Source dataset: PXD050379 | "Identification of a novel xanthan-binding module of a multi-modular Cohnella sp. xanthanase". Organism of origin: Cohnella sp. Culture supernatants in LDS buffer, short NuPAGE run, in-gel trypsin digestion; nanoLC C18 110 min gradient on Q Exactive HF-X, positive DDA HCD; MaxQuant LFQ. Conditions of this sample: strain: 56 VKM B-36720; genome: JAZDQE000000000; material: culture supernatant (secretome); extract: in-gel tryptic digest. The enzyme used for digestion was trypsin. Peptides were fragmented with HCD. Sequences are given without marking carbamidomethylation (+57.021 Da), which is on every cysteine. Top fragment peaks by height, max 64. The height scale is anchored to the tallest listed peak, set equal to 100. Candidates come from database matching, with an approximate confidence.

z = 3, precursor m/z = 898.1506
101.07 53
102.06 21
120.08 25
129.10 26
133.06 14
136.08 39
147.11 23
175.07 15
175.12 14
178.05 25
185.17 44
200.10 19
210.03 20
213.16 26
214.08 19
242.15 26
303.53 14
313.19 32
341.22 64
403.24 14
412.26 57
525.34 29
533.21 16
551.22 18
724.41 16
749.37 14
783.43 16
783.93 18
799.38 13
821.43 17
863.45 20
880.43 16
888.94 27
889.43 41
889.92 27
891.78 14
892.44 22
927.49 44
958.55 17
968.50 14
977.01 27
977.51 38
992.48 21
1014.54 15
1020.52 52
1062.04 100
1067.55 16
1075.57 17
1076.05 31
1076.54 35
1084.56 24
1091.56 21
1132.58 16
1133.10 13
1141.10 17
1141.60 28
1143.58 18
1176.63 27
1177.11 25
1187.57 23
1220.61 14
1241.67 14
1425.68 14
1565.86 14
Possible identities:
  VLQALQSGGLCPINWKPGDKNLVAN - fairly high, 90%
Modifications: only the fixed ones; Chemical formula: C119H194N34O35S; Monoisotopic mass: 2691.4167 Da; Mass error: +4.9 ppm; Intensity explained: 46%; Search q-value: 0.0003; Source protein: Peroxiredoxin (KB449_19470, A0ABT6TJY9); Neutral mass: 2691.430 Da; Order not fixed by the main ion series: V1-L2, G8-L10, P12-N14, W15-K16, P17-A24
Peak annotations:
101.07 53 Q immonium
102.06 21 ?
120.08 25 ?
129.10 26 ?
133.06 14 y1
136.08 39 ?
147.11 23 ?
175.07 15 ?
175.12 14 ?
178.05 25 ?
185.17 44 a2
200.10 19 ?
210.03 20 ?
213.16 26 b2
214.08 19 ?
242.15 26 ?
303.53 14 ?
313.19 32 internal LQA
341.22 64 b3
403.24 14 ?
412.26 57 b4
525.34 29 b5
533.21 16 ?
551.22 18 ?
724.41 16 ?
749.37 14 ?
783.43 16 y14^2
783.93 18 y14^2 M+1
799.38 13 ?
821.43 17 ?
863.45 20 y15^2
880.43 16 ?
888.94 27 ?
889.43 41 ?
889.92 27 ?
891.78 14 ?
892.44 22 ?
927.49 44 y9
958.55 17 ?
968.50 14 y18-NH3^2
977.01 27 y18^2
977.51 38 y18^2 M+1
992.48 21 ?
1014.54 15 ?
1020.52 52 y19^2
1062.04 100 ?
1067.55 16 ?
1075.57 17 y20-H2O^2
1076.05 31 y20-NH3^2
1076.54 35 ?
1084.56 24 y20^2
1091.56 21 ?
1132.58 16 y21-NH3^2
1133.10 13 ?
1141.10 17 y21^2
1141.60 28 y21^2 M+1
1143.58 18 ?
1176.63 27 y22^2
1177.11 25 ?
1187.57 23 ?
1220.61 14 ?
1241.67 14 y11
1425.68 14 ?
1565.86 14 y14